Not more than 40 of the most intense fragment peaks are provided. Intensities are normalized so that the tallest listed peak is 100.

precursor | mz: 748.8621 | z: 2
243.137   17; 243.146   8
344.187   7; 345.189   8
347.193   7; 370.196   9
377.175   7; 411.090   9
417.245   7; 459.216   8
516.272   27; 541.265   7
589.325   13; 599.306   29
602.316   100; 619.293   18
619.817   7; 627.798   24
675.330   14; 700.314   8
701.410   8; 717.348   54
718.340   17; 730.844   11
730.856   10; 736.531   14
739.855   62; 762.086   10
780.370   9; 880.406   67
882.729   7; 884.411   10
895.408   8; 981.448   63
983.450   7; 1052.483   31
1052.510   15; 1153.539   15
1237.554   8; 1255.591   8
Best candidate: LETTATYDPKTQE [99%]
Elemental formula: C64H101N15O26 | Precursor mass error: +3.6 ppm | Share of listed intensity explained: 73% | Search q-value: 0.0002 | Residues whose order the peaks leave open: L1-E2, P9-Q12
Identified fragments:
b2 243.14
b3 344.19
b5 516.27
b6-H2O 599.31
y5 602.32
y11-NH3(2+) 619.29
y11(2+) 627.80
b12(2+) 675.33
y6-NH3 700.31
y6 717.35
p-H2O(2+) 739.86
b7 780.37
y7 880.41
b8 895.41
y8 981.45
y9 1052.48
y10 1153.54
y11-NH3 1237.55

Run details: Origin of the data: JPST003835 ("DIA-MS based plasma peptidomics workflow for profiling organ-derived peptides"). The specimen is from Mus musculus. Conditions of this sample: material: liver; extract: endogenous peptide extract. No protease was used to prepare these peptides. Mass spectrometer used: timsTOF HT.